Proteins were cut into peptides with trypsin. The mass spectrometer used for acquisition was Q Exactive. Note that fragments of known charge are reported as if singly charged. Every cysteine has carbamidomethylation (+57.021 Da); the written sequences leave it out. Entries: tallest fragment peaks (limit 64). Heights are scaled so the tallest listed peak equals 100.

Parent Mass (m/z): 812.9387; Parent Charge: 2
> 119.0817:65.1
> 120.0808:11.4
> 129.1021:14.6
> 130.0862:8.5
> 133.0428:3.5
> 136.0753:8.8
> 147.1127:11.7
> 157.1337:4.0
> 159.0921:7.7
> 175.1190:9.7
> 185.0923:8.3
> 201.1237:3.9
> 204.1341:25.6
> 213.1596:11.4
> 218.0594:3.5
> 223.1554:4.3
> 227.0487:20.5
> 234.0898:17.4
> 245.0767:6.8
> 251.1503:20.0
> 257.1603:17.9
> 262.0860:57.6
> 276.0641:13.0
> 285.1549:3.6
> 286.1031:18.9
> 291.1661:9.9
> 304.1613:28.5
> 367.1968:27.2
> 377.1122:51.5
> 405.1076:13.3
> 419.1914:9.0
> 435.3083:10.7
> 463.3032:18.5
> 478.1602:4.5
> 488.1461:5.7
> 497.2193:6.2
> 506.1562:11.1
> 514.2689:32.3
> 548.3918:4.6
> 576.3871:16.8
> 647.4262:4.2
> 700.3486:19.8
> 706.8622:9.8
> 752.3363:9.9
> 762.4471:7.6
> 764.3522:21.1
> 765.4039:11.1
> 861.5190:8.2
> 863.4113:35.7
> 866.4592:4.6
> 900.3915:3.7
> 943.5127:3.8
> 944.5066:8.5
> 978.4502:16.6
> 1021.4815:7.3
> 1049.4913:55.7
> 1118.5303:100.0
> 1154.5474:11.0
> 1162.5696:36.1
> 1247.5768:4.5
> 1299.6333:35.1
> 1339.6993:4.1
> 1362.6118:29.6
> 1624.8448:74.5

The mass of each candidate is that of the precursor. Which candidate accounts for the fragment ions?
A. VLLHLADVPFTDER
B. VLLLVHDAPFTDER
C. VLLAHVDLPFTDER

A = VLLHLADVPFTDER. The matched b and y ions number 15 for A, 8 for B and 8 for C.

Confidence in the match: near certain, 99%
Marked peaks: y1 +R (175.12); y2 +E (304.16); y3 +D (419.19); y6 +PFT (764.35); y8 +DV (978.45); y9 +A (1049.49); y10 +L (1162.57); y11 +H (1299.63); y12++ +L (706.86); b2 +VL (213.16); b4 +LH (463.30); b5 +L (576.39); b6 +A (647.43); b7 +D (762.45); b8 +V (861.52); a4 (435.31); a5 (548.39); immonium F (120.08)